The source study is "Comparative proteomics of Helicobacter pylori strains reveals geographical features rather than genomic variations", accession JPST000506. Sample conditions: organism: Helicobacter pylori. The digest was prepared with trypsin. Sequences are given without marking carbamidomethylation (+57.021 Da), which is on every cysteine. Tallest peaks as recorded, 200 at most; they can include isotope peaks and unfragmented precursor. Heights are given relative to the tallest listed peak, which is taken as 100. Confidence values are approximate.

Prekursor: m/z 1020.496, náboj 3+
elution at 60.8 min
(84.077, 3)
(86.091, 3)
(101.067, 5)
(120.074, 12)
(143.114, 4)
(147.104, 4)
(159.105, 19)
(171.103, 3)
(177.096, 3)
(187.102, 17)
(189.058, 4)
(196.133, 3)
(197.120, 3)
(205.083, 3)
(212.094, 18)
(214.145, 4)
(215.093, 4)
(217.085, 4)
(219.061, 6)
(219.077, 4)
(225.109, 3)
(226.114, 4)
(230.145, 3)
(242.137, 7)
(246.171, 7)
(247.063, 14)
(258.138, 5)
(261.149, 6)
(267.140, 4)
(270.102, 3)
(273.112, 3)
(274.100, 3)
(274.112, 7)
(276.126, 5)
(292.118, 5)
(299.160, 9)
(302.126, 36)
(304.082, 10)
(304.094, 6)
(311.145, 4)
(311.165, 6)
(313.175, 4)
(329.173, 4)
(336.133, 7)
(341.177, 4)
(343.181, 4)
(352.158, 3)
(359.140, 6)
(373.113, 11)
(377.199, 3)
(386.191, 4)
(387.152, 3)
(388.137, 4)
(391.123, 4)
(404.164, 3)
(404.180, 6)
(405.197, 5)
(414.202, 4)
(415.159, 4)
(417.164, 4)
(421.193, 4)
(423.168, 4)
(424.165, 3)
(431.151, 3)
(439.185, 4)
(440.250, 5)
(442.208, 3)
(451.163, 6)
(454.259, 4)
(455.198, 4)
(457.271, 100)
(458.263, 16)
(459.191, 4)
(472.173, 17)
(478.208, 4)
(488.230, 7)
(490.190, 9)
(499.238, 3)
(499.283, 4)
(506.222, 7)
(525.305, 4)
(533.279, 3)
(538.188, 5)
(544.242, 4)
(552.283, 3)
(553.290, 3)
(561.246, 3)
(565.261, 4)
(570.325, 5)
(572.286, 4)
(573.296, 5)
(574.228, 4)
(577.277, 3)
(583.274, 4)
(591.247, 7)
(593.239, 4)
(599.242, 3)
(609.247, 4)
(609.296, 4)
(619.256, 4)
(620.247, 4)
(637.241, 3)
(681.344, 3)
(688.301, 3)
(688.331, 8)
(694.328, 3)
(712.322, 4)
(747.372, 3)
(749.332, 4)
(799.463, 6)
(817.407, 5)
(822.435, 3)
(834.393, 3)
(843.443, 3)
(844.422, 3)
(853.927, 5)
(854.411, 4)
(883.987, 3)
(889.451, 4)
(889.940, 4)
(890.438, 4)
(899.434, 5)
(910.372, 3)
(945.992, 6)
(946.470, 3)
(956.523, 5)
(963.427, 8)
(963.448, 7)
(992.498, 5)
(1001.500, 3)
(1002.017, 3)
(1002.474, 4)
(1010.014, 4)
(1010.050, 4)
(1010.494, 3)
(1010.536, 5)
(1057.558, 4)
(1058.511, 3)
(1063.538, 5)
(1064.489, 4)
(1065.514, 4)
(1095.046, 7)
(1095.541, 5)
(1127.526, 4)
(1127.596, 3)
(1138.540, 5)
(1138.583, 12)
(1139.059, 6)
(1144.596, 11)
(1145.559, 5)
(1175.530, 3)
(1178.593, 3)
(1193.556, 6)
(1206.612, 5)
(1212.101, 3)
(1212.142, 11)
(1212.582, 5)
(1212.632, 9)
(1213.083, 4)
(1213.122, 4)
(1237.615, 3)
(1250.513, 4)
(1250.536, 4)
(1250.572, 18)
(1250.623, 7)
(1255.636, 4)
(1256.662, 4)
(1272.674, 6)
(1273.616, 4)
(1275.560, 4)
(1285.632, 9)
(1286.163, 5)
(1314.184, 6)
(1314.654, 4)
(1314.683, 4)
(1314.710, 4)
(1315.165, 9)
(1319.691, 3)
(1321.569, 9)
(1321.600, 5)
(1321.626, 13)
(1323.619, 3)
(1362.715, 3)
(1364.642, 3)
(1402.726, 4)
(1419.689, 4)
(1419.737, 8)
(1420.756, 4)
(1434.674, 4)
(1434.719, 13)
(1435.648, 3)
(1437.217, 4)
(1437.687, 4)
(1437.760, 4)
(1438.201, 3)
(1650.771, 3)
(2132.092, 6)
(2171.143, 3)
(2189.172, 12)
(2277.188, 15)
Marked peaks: 415.159 -> b4-H2O, 440.250 -> y4-NH3, 451.163 -> internal DMGF, 457.271 -> y4, 490.190 -> b5, 506.222 -> internal ETFQ, 619.256 -> b6-H2O, 843.443 -> y7, 853.927 -> y15²⁺, 889.451 -> y16²⁺, 910.372 -> b9-H2O, 945.992 -> y17²⁺, 956.523 -> y8, 1001.500 -> y18-NH3²⁺, 1010.014 -> y18²⁺, 1057.558 -> y9, 1095.046 -> y20²⁺, 1095.541 -> y20²⁺+i, 1138.583 -> y21²⁺, 1144.596 -> y10, 1178.593 -> b22-NH3²⁺, 1212.101 -> y22²⁺, 1255.636 -> y11-NH3, 1272.674 -> y11, 1285.632 -> y23²⁺, 1314.184 -> y24²⁺, 1314.683 -> y24²⁺+i, 1402.726 -> y12-NH3, 1419.737 -> y12, 1437.217 -> y26²⁺, 2132.092 -> y19, 2171.143 -> y20-H2O
Proposed sequence: SVDMGFFSGIQLAGETFQSTLRDDPNVK
Certainty: near certain, 99%
PTMs: none | Theoretical neutral mass: 3058.4706 Da | Precursor neutral mass: 3058.466 Da